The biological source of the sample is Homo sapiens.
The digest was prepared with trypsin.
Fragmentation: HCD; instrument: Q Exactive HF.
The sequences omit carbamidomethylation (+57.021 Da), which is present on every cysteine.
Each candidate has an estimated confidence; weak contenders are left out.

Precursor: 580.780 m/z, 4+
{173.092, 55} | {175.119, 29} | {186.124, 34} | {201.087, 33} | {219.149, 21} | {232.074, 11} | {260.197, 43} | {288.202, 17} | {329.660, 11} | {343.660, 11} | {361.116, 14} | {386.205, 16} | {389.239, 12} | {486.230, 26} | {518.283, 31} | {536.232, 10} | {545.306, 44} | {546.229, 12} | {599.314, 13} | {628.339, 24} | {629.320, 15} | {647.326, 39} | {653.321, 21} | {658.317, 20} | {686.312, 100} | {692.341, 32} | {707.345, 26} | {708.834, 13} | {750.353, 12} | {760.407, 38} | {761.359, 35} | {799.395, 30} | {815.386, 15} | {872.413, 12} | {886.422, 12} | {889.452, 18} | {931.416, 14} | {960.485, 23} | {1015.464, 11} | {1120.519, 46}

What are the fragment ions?
260.20 y2 +LK | 389.24 y3 +E | 518.28 y4 +E | 647.33 y5 +E | 760.41 y6 +L | 889.45 y7 +E | 960.49 y8 +A | 1120.52 y9 +C | 653.32 y11^2 +GK | 761.36 y13^2 +SE | 707.35 y18^3 | 750.35 y19^3 +E | 201.09 b2 +AE | 486.23 b4 +ER | 686.31 b6 +AE | 343.66 b6^2 | 799.40 b7 +L | 886.42 b8 +S | 1015.46 b9 +E | 629.32 y5-H2O | 708.83 y12-H2O^2 | 173.09 a2 | 658.32 a6 | 186.12 int GK | 232.07 int CA | 361.12 int CAE

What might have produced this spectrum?
AEERAELSEGKCAELEEELK (confidence 0.99)

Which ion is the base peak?
m/z 686.312 is assigned as b6, that is, the first 6 residues (AEERAE), charge 1+.

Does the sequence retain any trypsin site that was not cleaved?
missed=2; after R4 and K11.

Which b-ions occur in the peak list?
b2, b4, b6, b7, b8 and b9.

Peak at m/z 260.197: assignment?
mz=260.197; ion=y2; description=the last 2 residues (LK), charge 1+